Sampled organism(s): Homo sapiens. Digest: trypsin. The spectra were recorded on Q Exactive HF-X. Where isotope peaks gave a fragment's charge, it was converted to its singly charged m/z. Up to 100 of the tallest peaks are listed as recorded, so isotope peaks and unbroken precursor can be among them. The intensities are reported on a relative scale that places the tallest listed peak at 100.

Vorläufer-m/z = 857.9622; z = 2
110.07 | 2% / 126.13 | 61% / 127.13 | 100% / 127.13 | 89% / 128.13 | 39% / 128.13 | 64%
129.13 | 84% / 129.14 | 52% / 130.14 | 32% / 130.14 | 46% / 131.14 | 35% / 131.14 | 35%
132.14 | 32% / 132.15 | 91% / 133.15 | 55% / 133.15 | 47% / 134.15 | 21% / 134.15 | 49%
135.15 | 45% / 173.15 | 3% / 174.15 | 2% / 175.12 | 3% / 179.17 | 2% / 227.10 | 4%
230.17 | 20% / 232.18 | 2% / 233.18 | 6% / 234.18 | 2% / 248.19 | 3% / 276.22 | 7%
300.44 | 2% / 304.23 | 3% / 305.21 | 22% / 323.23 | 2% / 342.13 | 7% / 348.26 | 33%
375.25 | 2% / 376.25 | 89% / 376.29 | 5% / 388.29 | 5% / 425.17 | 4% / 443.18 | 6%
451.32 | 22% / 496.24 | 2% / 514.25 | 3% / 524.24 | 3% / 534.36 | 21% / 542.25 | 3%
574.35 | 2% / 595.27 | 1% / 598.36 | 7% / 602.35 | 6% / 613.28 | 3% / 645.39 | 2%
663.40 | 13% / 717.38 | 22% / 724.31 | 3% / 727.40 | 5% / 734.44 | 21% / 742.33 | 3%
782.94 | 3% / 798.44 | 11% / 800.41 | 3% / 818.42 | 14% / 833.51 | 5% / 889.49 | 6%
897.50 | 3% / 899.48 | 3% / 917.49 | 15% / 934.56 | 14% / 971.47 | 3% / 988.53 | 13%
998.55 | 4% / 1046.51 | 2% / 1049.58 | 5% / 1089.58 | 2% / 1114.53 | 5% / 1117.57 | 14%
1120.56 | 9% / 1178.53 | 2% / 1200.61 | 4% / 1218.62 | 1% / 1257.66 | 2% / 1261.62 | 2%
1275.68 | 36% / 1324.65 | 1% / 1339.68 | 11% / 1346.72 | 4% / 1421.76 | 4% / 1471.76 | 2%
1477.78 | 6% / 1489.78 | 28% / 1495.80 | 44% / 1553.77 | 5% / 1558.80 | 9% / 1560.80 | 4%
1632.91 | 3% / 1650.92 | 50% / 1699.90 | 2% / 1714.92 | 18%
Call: [+304.2071]-APEDTVAEM[+15.9949]K[+304.2071] (0.99)
Mass error: -0.3 ppm | From protein: Microtubule-associated protein 1A (MAP1A, P78559) | Position in protein: 1510-1519 | Taxon: Homo sapiens | Measured neutral mass: 1713.910 Da | Order not fixed by the main ion series: P2-E3
Peak annotations: 127.13 -> tag reporter | 132.15 -> tag reporter | 376.25 -> b1 | 127.13 -> tag reporter | 129.13 -> tag reporter | 128.13 -> tag reporter | 126.13 -> tag reporter | 133.15 -> tag reporter | 129.14 -> tag reporter | 134.15 -> tag reporter | 133.15 -> tag reporter | 130.14 -> tag reporter | 135.15 -> tag reporter | 128.13 -> tag reporter | 1275.68 -> y9-CH4SO | 131.14 -> tag reporter | 131.14 -> tag reporter | 348.26 -> a1 | 130.14 -> tag reporter | 132.14 -> tag reporter | 451.32 -> y1 | 717.38 -> b4 | 305.21 -> whole tag | 734.44 -> y4-CH4SO | 534.36 -> y2-CH4SO | 134.15 -> tag reporter | 1714.92 -> p | 917.49 -> b6 | 934.56 -> y6-CH4SO | 818.42 -> b5 | 1117.57 -> b8 | 988.53 -> b7 | 663.40 -> y3-CH4SO | 1339.68 -> y9 | 798.44 -> y4 | 342.13 -> int(PED) | 598.36 -> y2 | 602.35 -> b3 | 889.49 -> a6 | 443.18 -> int(PEDT) | 727.40 -> y3 | 833.51 -> y5-CH4SO | 1049.58 -> y7-CH4SO | 1200.61 -> b9-CH4SO | 998.55 -> y6 | 899.48 -> b6-H2O | 800.41 -> b5-H2O | 613.28 -> int(PEDTVA) | 897.50 -> y5 | 542.25 -> int(PEDTV) | 1089.58 -> a8 | 574.35 -> a3